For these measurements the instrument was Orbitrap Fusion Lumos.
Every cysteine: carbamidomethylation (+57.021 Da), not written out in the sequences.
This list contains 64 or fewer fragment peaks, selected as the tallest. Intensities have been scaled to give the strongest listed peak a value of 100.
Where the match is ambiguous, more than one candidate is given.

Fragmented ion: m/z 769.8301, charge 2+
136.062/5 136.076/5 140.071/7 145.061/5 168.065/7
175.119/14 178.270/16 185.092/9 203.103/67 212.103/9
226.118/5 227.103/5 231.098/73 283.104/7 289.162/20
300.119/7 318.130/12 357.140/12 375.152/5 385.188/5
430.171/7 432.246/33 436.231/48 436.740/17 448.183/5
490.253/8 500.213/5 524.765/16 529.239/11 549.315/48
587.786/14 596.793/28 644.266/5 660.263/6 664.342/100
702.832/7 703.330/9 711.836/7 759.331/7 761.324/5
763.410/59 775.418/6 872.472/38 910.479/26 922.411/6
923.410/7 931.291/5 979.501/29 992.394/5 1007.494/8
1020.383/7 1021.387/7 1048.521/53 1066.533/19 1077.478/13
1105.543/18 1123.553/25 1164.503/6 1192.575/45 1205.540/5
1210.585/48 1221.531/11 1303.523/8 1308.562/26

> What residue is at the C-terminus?
Arginine, i.e. R.

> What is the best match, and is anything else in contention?
TESGSS[Phospho]FVDLFNR
Certainty: 99%

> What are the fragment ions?
145.061  int(SG)
175.119  y1
203.103  a2
231.098  b2
289.162  y2
300.119  b3-H2O
318.130  b3
357.140  b4-H2O
375.152  b4
436.231  y3
490.253  y8-H3PO4²⁺
549.315  y4
664.342  y5
761.324  p-NH3²⁺
763.410  y6
910.479  y7
979.501  y8-H3PO4
1066.533  y9-H3PO4
1077.478  y8
1123.553  y10-H3PO4
1164.503  y9
1210.585  y11-H3PO4
1221.531  y10
1308.562  y11

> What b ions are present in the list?
b2, b3 and b4.

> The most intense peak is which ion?
The peak at m/z 664.342 is the ion y5, which here means the last 5 residues (DLFNR), charge 1+.

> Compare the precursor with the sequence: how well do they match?
Calculated m/z: 769.8298; error: +0.4 ppm.

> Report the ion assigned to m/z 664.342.
m/z 664.342, ion y5, the last 5 residues (DLFNR), charge 1+.